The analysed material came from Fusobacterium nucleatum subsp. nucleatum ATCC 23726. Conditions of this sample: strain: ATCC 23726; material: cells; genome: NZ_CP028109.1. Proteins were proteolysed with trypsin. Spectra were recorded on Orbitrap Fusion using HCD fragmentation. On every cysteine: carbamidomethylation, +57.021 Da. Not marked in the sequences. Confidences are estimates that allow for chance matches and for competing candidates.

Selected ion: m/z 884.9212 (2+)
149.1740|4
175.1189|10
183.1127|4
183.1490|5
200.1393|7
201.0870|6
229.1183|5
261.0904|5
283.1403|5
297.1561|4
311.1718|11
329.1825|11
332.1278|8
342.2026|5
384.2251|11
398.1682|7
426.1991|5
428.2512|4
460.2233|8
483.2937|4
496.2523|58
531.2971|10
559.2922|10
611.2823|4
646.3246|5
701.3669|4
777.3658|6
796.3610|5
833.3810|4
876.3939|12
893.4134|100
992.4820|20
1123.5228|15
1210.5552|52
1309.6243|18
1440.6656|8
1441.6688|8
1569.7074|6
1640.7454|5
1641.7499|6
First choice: KAEMVSMVPGQDGYTR
Assignment confidence: very high
Next best: none
Modified residues: none | Error: -0.3 ppm | Bond coverage: 12 of 15 | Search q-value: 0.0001 | From protein: Large ribosomal subunit assembly factor BipA (typA, D5RAP1) | Position in protein: 423-438 | Taxon: Fusobacterium nucleatum | Observed mass: 1767.828 Da
Peak annotations: y1 at 175.1189 | y4 at 496.2523 | y5 at 611.2823 | y7 at 796.3610 | y8 at 893.4134 | y9 at 992.4820 | y10 at 1123.5228 | y11 at 1210.5552 | y12 at 1309.6243 | y13 at 1440.6656 | y14 at 1569.7074 | y15 at 1640.7454 | b2 at 200.1393 | b3 at 329.1825 | b4 at 460.2233 | b5 at 559.2922 | b6 at 646.3246 | b7 at 777.3658 | b2-NH3 at 183.1127 | b3-H2O at 311.1718 | a5 at 531.2971 | internal AE at 201.0870 | internal EM at 261.0904 | internal PGQ at 283.1403 | internal AEM at 332.1278 | internal PGQD at 398.1682 | y13 13C at 1441.6688 | y15 13C at 1641.7499